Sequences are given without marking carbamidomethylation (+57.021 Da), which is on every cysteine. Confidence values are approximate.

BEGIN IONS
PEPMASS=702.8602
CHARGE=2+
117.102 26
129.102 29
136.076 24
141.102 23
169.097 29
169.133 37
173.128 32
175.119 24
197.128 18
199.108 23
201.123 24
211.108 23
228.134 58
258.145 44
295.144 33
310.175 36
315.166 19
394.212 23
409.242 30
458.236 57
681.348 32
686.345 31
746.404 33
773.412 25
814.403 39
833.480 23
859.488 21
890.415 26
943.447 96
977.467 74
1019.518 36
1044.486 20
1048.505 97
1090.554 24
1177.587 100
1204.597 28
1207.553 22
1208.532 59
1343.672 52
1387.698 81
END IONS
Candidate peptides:
* SLGVAYQEVPEGR (99%)
Mods: none
Theoretical neutral mass: 1403.7045 Da
Cleavages seen: 8 of 12
Peak identities: y9 (1048.51) | y8 (977.47) | internal GVA (228.13) | y4 (458.24) | b3 (258.15) | y7 (814.40) | a2 (173.13) | y6 (686.35) | y11 (1204.60) | b2 (201.12) | y1 (175.12) | immonium Y (136.08)

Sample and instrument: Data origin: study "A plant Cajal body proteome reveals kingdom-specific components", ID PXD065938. organism=Nicotiana benthamiana. Sample details: material: leaf nuclear fractions and isolated Cajal bodies; extract: fluorescence-activated sorted nuclei and particles, crosslink reversed; method: label-free, Orbitrap Exploris 480, top20 HCD; pooled peak list. enzyme=trypsin. Multiply charged fragments may be listed at their singly charged m/z, since the data were charge-deconvoluted.